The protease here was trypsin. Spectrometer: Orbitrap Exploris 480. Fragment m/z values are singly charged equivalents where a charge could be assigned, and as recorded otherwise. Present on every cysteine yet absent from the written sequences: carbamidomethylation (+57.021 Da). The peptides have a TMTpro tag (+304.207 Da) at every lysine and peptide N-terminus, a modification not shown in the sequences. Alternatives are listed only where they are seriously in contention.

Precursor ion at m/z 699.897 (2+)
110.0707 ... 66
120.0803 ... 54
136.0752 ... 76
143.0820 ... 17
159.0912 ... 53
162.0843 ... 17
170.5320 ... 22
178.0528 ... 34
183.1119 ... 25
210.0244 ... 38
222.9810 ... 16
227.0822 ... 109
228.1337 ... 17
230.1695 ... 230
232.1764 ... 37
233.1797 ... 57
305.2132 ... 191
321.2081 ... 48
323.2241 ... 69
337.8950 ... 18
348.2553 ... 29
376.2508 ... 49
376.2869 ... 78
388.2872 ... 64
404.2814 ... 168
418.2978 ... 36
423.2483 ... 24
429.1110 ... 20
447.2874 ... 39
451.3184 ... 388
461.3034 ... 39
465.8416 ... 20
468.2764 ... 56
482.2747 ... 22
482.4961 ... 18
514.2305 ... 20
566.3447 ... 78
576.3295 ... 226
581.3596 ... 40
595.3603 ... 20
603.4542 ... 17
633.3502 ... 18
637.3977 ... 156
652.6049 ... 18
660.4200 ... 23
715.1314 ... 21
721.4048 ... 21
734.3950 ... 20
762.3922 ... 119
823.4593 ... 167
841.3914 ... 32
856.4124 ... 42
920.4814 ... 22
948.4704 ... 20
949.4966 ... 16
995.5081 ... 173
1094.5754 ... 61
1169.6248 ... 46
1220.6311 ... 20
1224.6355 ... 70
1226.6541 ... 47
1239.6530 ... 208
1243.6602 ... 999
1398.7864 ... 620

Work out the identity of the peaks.
451.3184 y1
637.3977 y2
823.4593 y4
995.5081 y6
404.2814 b1
461.3034 b2
576.3295 b3
633.3502 b4
762.3922 b5
948.4704 b6
920.4814 y5-H2O
376.2869 a1
734.3950 a5
1398.7864 prec
159.0912 immonium W
305.2132 intact tag

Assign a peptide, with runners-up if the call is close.
VGDGEWK
Assignment confidence: 0.99